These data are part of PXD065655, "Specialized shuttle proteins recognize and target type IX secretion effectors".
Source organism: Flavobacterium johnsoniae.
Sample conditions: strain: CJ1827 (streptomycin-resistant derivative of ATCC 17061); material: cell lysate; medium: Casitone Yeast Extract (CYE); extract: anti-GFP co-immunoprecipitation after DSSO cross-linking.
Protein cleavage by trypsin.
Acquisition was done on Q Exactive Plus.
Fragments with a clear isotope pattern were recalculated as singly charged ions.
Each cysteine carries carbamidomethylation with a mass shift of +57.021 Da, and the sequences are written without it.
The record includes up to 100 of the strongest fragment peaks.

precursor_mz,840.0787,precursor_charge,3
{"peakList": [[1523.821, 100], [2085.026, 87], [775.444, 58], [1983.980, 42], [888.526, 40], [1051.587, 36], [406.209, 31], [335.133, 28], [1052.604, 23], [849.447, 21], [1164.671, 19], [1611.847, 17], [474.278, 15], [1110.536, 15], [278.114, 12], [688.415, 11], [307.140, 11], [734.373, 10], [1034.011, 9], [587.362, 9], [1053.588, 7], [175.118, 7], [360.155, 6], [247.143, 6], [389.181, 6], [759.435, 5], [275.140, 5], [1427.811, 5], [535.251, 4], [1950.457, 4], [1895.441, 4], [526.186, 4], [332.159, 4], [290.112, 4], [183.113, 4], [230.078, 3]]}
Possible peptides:
* GGYGVTGNDSSPDFLYLSTIGNKR [99%]
Modifications: none
Calculated monoisotopic mass: 2517.2136 Da
Share of listed intensity explained: 77%
Bond coverage: 14 of 23
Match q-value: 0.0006
From protein: TonB-linked outer membrane protein, SusC/RagA family (SAMN05444388_101374, A0A1M5GE35)
Protein positions: 655-678
Neutral mass: 2517.214 Da
Labelled peaks: {"175.118": "y1", "230.078": "int ND", "278.114": "b3", "307.140": "a4", "335.133": "b4", "360.155": "int PDF", "474.278": "y4", "535.251": "b6", "587.362": "y5", "688.415": "y6", "775.444": "y7", "849.447": "y15²⁺", "888.526": "y8", "1034.011": "y19-H2O²⁺", "1051.587": "y9", "1164.671": "y10", "1523.821": "y13", "1983.980": "y18", "2085.026": "y19"}